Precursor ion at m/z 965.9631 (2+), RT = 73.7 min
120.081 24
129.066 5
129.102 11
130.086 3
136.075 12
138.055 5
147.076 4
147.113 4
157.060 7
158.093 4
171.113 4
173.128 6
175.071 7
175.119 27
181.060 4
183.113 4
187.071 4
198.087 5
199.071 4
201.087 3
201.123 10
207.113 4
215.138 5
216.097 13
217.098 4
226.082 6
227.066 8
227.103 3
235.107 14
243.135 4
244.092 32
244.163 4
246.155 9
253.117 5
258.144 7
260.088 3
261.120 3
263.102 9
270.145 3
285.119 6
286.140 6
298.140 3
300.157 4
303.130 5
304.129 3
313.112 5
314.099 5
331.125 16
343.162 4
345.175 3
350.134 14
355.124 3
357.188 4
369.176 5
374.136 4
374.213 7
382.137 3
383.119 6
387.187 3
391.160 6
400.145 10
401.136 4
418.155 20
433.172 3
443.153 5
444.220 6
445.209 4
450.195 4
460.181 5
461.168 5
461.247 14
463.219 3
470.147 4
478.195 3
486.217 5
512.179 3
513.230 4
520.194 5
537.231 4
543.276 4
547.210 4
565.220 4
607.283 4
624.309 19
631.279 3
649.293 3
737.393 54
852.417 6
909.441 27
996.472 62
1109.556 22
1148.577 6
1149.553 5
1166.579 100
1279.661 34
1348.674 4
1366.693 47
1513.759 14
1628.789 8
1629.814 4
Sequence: SSQDFSLGLSGDIYSQAR, probability 99%
Modifications: none | Calculated monoisotopic mass: 1929.9068 Da | Backbone bonds with an ion: 16 of 17
Peaks accounted for:
mz,ion
120.081,F immonium
136.075,Y immonium
147.076,a2
157.060,b2-18
158.093,y1-17
171.113,int. LG
173.128,int. SL-28
175.071,b2
175.119,y1
183.113,int. SL-18
198.087,int. SQ-18
201.123,int. SL
207.113,int. FS-28
216.097,int. SQ
217.098,int. FS-18
235.107,int. FS
244.092,int. QD
246.155,y2
258.144,int. SLG
260.088,int. SGD
263.102,int. DF
285.119,b3-18
286.140,int. GDI
303.130,b3
313.112,int. SQD-18
331.125,int. SQD
350.134,int. DFS
357.188,y3-17
374.213,y3
391.160,int. QDF
400.145,b4-18
418.155,b4
444.220,y4-17
450.195,int. YSQA
461.247,y4
463.219,int. DFSL
478.195,int. SQDF
537.231,a5
547.210,b5-18
565.220,b5
607.283,y5-17
624.309,y5
737.393,y6
852.417,y7
909.441,y8
996.472,y9
1109.556,y10
1148.577,y11-18
1149.553,y11-17
1166.579,y11
1279.661,y12
1348.674,y13-18
1366.693,y13
1513.759,y14
1628.789,y15

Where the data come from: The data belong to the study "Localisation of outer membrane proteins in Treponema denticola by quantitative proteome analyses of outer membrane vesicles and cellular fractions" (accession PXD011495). The sample was sourced from Treponema denticola ATCC 35405. Label-free proteomics of Treponema denticola outer membrane vesicles and cellular fractions to localise outer membrane proteins and lipoproteins. Whole cell samples are compared with other fractions across replicates. Experimental condition: strain: ATCC 35405. Peptides were generated by digestion with trypsin. Which instrument? Q Exactive.